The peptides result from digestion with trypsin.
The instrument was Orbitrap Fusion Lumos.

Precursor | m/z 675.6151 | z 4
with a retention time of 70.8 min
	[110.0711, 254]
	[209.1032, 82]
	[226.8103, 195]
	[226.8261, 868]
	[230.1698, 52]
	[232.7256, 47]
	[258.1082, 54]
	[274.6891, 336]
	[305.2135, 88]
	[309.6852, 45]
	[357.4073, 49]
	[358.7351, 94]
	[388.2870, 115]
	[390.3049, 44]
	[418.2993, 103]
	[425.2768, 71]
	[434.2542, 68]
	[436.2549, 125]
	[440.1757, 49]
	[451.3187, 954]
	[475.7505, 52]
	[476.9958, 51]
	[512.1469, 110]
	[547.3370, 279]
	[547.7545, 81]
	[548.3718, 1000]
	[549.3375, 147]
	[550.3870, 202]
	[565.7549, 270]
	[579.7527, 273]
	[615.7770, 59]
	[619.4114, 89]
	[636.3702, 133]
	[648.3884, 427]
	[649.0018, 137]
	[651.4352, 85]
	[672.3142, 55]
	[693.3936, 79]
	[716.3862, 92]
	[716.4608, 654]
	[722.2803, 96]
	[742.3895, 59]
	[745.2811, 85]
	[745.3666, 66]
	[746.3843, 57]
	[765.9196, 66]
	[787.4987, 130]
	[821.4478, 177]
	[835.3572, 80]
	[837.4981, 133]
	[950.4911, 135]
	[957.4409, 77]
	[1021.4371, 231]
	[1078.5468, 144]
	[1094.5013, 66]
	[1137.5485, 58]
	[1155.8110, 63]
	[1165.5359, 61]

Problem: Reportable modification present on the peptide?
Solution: Yes. On the peptide: a TMTpro tag on the N-terminus and a TMTpro tag on K20.

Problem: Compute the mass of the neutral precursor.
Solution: Take the m/z, subtract 1.00728, multiply what remains by 4, and you get 2698.431 Da.

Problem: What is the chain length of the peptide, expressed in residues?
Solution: Length: 20 residues.

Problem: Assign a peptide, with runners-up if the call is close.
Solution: (tmtpro)-MISGQEQPDSGTITLGETVK(tmtpro) (almost certain)

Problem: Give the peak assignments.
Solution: 305.21: cleaved tag | 436.25: b1 | 451.32: y1 | 549.34: b2 | 550.39: y2 | 636.37: b3 | 651.44: y3 | 693.39: b4 | 821.45: b5 | 837.50: y5 | 950.49: b6 | 1078.55: b7

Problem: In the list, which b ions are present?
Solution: b1, b2, b3, b4, b5, b6 and b7.

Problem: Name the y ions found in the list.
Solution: y1, y2, y3 and y5.

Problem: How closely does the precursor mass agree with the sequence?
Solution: Compared with the calculated m/z (675.6159), the error amounts to -1.2 ppm.